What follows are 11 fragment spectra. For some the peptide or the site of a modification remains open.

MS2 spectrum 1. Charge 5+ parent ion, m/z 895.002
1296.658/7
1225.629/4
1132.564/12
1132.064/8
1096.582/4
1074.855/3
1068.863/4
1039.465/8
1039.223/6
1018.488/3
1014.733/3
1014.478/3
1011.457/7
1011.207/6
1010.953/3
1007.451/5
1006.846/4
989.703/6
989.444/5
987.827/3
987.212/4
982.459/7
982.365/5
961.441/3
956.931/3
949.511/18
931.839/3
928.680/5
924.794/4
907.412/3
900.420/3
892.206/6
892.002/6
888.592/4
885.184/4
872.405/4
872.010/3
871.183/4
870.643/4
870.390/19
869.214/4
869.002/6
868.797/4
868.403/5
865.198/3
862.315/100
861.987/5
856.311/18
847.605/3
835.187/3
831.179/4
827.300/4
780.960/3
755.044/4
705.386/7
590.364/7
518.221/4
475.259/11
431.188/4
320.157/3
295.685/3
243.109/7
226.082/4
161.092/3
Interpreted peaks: none made
Candidate: not identified

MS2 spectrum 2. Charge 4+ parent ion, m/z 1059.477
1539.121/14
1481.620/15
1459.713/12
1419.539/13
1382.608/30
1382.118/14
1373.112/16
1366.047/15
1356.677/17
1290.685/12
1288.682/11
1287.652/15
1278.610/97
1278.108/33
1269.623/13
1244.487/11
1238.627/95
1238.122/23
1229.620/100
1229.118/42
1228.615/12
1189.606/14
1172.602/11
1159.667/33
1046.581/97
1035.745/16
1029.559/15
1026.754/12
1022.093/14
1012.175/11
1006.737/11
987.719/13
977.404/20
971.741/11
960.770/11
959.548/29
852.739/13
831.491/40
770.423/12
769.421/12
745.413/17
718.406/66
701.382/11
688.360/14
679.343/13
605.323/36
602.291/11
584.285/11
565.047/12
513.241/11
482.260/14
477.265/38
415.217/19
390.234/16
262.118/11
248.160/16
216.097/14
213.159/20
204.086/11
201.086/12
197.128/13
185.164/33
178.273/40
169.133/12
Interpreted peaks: none made
Candidate: no peptide assigned

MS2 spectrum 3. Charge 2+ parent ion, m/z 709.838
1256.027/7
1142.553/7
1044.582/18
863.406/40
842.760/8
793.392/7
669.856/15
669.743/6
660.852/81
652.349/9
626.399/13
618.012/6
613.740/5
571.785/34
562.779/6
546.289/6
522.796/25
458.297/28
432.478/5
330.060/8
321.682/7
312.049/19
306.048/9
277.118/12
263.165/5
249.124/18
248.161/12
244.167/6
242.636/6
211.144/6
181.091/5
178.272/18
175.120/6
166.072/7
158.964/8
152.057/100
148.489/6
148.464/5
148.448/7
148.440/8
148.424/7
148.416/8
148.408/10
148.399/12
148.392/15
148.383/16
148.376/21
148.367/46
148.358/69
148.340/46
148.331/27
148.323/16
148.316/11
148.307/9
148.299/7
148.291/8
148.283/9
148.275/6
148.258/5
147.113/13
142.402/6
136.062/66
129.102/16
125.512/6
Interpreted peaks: none made
Candidate: no peptide assigned

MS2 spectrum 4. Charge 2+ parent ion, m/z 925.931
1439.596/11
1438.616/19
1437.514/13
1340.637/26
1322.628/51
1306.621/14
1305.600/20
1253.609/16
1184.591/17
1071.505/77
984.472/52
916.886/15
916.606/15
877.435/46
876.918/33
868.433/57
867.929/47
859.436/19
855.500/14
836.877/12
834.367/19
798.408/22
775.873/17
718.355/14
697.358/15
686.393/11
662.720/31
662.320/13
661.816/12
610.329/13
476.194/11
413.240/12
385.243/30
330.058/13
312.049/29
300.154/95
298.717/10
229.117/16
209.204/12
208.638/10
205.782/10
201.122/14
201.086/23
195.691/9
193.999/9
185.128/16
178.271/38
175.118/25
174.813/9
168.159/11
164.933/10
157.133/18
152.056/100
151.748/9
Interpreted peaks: 300.15 = b3 | 1071.51 = y10 | 984.47 = y9 | 385.24 = a4 | 1340.64 = y13-H3PO4 | 175.12 = y1 | 798.41 = y7 | 1438.62 = y13 | 157.13 = a2 | 1184.59 = y11 | 1253.61 = y12-H3PO4 | 185.13 = b2 | 697.36 = y6 | 610.33 = y5 | 413.24 = b4 | 1439.60 = y13 iso1
Candidate: AIDISS(+79.97)LSGETSSGYKR
ID confidence: very likely, 85%
Other candidates: AIDIS(+79.97)SLSGETSSGYKR [long shot, 15%]
Too few site-determining ions to place the modification firmly.
Order not shown by the fragments: A1-I2, S5-S6, G9-E10, S13-K16

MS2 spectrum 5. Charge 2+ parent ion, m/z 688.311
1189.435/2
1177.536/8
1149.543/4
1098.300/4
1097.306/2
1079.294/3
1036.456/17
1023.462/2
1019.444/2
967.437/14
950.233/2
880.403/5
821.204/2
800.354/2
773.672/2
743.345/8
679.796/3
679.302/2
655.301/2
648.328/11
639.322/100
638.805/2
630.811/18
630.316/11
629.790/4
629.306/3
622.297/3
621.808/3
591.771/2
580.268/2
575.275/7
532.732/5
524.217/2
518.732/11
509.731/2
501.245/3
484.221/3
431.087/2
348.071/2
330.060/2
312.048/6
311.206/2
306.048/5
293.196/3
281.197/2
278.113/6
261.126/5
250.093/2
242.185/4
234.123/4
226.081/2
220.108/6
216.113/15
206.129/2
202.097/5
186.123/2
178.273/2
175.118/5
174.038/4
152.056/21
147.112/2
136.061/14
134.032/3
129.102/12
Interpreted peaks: 639.32 = precursor-H3PO4^2+ | 1036.46 = y8-H3PO4 | 967.44 = y7 | 518.73 = y8-H3PO4^2+ | 743.35 = y5 | 575.28 = y9-H3PO4^2+ | 880.40 = y6 | 175.12 = y1 | 242.19 = b2 | 1149.54 = y9-H3PO4 | 679.80 = precursor-NH3^2+ | 484.22 = y7^2+ | 501.25 = y3 | 629.31 = y4 | 679.30 = precursor-H2O^2+ | 311.21 = b3-H3PO4
Candidate: KLS(+79.97)SHNQYYR
ID confidence: very likely, 95%
Other candidates: KLSS(+79.97)HNQYYR [long shot, 5%]
Too few site-determining ions to place the modification firmly.
Order not shown by the fragments: K1-L2

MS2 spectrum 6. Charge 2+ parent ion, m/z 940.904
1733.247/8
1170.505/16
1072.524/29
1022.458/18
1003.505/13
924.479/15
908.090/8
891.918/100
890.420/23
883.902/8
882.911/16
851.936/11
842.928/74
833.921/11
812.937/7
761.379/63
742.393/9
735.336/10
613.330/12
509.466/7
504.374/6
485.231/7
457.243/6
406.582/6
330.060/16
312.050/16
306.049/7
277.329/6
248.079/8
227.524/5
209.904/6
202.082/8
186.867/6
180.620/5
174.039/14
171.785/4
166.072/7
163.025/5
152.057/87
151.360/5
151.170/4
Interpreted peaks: none made
Candidate: unassigned

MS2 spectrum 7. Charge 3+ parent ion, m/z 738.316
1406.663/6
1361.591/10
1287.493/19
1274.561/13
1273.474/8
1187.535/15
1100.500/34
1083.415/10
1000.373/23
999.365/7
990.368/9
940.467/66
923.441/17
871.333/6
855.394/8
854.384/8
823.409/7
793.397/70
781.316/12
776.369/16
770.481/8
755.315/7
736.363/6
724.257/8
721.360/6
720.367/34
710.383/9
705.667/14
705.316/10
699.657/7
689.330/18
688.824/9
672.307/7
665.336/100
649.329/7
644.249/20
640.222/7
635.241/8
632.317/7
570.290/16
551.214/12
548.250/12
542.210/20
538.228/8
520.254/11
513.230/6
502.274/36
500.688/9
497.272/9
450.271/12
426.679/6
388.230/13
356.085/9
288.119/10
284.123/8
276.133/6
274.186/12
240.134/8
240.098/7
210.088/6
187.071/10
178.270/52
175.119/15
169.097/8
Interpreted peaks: 665.34 = y5 | 793.40 = y6 | 940.47 = y7 | 502.27 = y4 | 1100.50 = y8 | 923.44 = y7-NH3 | 776.37 = y6-NH3 | 1187.54 = y9 | 175.12 = y1 | 705.67 = precursor-H3PO4^3+ | 388.23 = y3 | 1274.56 = y10 | 781.32 = b8 | 274.19 = y2 | 1361.59 = y11 | 356.09 = b3 | 497.27 = internal-PLSGAA | 635.24 = b6-H2O | 1273.47 = b13 | 276.13 = internal-FQ
Candidate: SST(+79.97)PLSGAASSSC(+57.02)FQYNNVR
ID confidence: toss-up, 40%
Other candidates: SS(+79.97)TPLSGAASSSC(+57.02)FQYNNVR [long shot, 30%]; S(+79.97)STPLSGAASSSC(+57.02)FQYNNVR [long shot, 20%]
Too few site-determining ions to place the modification firmly.

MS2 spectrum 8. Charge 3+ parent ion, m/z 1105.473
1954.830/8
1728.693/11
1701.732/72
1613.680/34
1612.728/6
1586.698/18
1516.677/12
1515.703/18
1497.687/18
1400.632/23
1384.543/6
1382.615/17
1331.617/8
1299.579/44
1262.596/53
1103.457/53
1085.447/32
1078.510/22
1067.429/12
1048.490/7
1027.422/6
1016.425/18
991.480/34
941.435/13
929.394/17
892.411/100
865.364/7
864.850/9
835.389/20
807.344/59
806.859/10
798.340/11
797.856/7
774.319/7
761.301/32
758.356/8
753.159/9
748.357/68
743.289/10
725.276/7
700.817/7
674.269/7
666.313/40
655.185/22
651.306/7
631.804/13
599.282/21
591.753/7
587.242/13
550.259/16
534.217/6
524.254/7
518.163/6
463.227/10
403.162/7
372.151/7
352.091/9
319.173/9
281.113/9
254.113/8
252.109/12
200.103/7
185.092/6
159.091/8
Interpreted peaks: 892.41 = y10 | 1701.73 = b16 | 748.36 = y8 | 807.34 = y17^2+ | 1262.60 = y14 | 1103.46 = b11 | 1299.58 = b13 | 666.31 = y15-H3PO4^2+ | 1613.68 = y17 | 991.48 = y11 | 761.30 = b7 | 1085.45 = b11-H2O | 1400.63 = b14 | 1078.51 = y12 | 599.28 = internal-PVTWD | 835.39 = y9 | 1586.70 = b15 | 1016.43 = b10 | 1515.70 = y17-H3PO4 | 929.39 = b9 | 1382.62 = b14-H2O | 550.26 = y6 | 587.24 = b5 | 631.80 = y14^2+ | 252.11 = b2 | 798.34 = y17-H2O^2+ | 1728.69 = y18 | 743.29 = b7-H2O | 463.23 = y5 | 319.17 = y3 | 864.85 = y18^2+ | 352.09 = internal-PSS(+79.97) | 1331.62 = y15-H3PO4 | 1954.83 = b19-H3PO4 | 758.36 = y17-H3PO4^2+ | 159.09 = imm W | 700.82 = b14^2+ | 865.36 = y18^2+ iso1 | 674.27 = b6 | 372.15 = b7-H2O^2+ | 591.75 = b12-H2O^2+ | 403.16 = internal-TWD | 651.31 = y7 | 185.09 = internal-SP
Candidate: HNFGMSSPASSPVTWDPSS(+79.97)PSSVGSPTSGSGSR
ID confidence: very likely, 95%
Order not shown by the fragments: H1-N2, F3-M5, P8-A9, P12-V13, P17-S19, P20-S21, G29-S30, G31-R33

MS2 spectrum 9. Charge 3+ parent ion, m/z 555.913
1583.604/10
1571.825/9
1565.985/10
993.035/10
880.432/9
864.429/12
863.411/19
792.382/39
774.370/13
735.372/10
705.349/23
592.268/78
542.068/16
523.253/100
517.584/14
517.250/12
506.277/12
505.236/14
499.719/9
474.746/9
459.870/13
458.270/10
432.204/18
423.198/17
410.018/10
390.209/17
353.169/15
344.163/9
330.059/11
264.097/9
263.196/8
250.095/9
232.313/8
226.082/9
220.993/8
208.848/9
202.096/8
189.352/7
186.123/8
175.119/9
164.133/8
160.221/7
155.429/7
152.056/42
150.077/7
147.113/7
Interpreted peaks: 523.25 = precursor-H3PO4^3+ | 592.27 = y5 | 792.38 = y7 | 705.35 = y6 | 863.41 = y8 | 432.20 = y8^2+ | 390.21 = y3 | 423.20 = y8-H2O^2+ | 505.24 = y4 | 774.37 = y7-H2O | 175.12 = y1 | 186.12 = internal-GK
Candidate: HGKT(+79.97)PSDASISDQSR
ID confidence: toss-up, 50%
Other candidates: HGKTPSDAS(+79.97)ISDQSR [long shot, 25%]; HGKTPS(+79.97)DASISDQSR [long shot, 20%]
Too few site-determining ions to place the modification firmly.

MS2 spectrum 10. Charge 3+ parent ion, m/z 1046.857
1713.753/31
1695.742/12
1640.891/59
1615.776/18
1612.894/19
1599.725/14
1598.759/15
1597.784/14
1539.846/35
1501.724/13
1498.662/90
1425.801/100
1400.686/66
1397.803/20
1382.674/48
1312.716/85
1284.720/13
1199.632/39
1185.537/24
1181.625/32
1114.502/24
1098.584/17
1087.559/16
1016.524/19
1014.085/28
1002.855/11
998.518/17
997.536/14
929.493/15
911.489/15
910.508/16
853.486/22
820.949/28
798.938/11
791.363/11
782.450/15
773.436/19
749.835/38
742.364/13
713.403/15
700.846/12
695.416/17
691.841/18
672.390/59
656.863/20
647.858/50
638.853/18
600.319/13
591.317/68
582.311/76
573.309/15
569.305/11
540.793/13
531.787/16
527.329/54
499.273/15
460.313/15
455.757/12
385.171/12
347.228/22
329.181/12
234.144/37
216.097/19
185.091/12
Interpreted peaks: 1425.80 = b15 | 1498.66 = y14 | 1312.72 = b14 | 591.32 = b13-H2O^2+ | 1400.69 = y14-H3PO4 | 672.39 = y6 | 1640.89 = b17 | 527.33 = b5 | 647.86 = b14-H2O^2+ | 1199.63 = b13 | 749.84 = y14^2+ | 234.14 = y2 | 1539.85 = b16 | 1181.63 = b13-H2O | 1713.75 = y16 | 820.95 = b17^2+ | 1114.50 = y10 | 1185.54 = y11 | 347.23 = y3 | 853.49 = b9 | 1397.80 = a15 | 656.86 = b14^2+ | 216.10 = internal-NT | 773.44 = y7 | 1016.52 = y10-H3PO4 | 1612.89 = a17 | 1615.78 = y16-H3PO4 | 1098.58 = b12 | 695.42 = b7 | 910.51 = b10 | 1087.56 = y11-H3PO4 | 499.27 = b11^2+ | 460.31 = y4 | 929.49 = y9-H3PO4 | 713.40 = b15^2+ | 782.45 = b8 | 997.54 = b11 | 600.32 = b13^2+ | 1284.72 = a14 | 540.79 = b12-H2O^2+ | 1501.72 = y15-H3PO4 | 1695.74 = y16-H2O | 700.85 = y14-H3PO4^2+ | 385.17 = internal-PSEA | 329.18 = internal-INT | 455.76 = b10^2+ | 185.09 = internal-PS
Candidate: RLGSLPASAGSTTLINTPSEASSS(+79.97)TPDLLSK
ID confidence: toss-up, 45%
Other candidates: RLGSLPASAGSTTLINTPSEASS(+79.97)STPDLLSK [toss-up, 40%]; RLGSLPASAGSTTLINTPSEASSST(+79.97)PDLLSK [long shot, 10%]
Too few site-determining ions to place the modification firmly.

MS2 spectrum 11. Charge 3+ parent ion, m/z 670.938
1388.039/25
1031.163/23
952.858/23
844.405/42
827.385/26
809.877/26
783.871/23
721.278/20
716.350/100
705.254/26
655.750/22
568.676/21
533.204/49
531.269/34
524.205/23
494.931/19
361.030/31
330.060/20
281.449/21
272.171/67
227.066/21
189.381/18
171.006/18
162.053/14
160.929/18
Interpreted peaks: none made
Candidate: unknown

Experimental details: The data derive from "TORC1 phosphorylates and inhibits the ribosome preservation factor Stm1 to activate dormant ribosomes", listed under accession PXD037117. Species in the dataset: Saccharomyces cerevisiae and Homo sapiens. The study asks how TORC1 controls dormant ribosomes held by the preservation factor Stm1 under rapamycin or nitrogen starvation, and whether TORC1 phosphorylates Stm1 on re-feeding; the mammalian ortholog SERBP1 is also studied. Mass spectrometer: Orbitrap Fusion Lumos.